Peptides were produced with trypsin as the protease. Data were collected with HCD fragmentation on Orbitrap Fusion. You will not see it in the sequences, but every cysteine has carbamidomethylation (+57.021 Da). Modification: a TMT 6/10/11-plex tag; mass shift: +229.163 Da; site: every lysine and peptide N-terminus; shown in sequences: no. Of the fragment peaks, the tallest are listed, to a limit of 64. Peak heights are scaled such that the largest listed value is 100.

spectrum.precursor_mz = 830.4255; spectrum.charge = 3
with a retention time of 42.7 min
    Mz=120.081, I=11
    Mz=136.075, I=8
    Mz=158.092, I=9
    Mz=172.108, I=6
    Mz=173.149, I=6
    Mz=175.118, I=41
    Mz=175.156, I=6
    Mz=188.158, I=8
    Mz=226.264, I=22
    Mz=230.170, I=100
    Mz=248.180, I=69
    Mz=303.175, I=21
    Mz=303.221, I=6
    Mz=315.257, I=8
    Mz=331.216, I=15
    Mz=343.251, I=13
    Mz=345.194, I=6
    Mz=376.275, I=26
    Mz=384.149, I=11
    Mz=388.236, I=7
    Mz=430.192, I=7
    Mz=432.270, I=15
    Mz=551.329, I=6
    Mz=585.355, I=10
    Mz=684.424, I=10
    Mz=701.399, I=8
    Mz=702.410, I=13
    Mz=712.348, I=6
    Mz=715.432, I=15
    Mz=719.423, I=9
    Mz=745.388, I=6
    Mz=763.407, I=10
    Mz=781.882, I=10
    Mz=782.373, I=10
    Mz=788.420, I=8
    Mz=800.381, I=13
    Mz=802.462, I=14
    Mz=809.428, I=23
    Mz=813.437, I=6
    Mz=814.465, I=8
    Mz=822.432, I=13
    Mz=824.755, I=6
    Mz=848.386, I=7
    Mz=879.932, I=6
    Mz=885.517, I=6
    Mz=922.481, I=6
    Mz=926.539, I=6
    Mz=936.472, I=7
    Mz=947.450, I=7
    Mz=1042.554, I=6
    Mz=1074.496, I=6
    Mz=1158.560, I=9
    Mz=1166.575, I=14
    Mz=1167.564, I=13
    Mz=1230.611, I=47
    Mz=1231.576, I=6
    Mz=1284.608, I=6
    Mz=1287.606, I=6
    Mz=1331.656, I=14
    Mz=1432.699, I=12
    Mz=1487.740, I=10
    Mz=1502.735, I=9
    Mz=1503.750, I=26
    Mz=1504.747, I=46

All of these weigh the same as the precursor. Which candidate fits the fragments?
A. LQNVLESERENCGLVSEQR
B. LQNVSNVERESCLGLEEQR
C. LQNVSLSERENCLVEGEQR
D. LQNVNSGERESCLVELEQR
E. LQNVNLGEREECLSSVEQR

Select A (LQNVLESERENCGLVSEQR). Matching b and y ions: 10 for A, 5 for B, 5 for C, 5 for D and 6 for E.

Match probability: 0.99
Peak annotations:
- 158.092: y1-NH3
- 175.118: y1
- 230.170: whole tag
- 303.175: y2
- 315.257: a1
- 343.251: b1
- 585.355: b3
- 684.424: b4
- 782.373: y13++
- 788.420: y7
- 824.755: prec-NH3+++
- 879.932: b13++
- 926.539: b6
- 936.472: b14++